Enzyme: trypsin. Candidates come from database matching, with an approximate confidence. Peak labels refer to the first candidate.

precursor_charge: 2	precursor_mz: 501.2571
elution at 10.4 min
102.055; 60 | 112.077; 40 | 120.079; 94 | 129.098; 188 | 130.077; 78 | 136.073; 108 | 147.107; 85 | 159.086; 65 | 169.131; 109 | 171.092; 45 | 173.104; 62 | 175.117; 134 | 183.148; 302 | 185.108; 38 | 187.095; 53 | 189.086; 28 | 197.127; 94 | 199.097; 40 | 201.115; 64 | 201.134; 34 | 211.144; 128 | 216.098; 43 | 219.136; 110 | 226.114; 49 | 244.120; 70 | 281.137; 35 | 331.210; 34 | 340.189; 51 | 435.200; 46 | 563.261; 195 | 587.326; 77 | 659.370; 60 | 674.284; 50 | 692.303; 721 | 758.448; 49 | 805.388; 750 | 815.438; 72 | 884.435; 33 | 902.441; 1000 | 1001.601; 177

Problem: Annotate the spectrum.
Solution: 175.117 is y1, 435.200 is y3, 563.261 is y4, 692.303 is y5, 805.388 is y6, 902.441 is y7, 197.127 is b2, 884.435 is y7-18, 169.131 is a2, 183.148 is internal PL-28, 211.144 is internal PL, 340.189 is internal PLE, 102.055 is immonium E

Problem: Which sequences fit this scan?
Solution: VPLEQMER (prob. 99%)

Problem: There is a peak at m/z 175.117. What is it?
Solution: The annotation at m/z 175.117 is y1, which stands for the last residue (R), charge 1+.

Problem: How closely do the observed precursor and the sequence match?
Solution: Calculation gives m/z 501.2579, hence an error of -1.5 ppm.

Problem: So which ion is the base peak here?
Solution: m/z 902.441 is identified as y7, representing the last 7 residues (PLEQMER), charge 1+.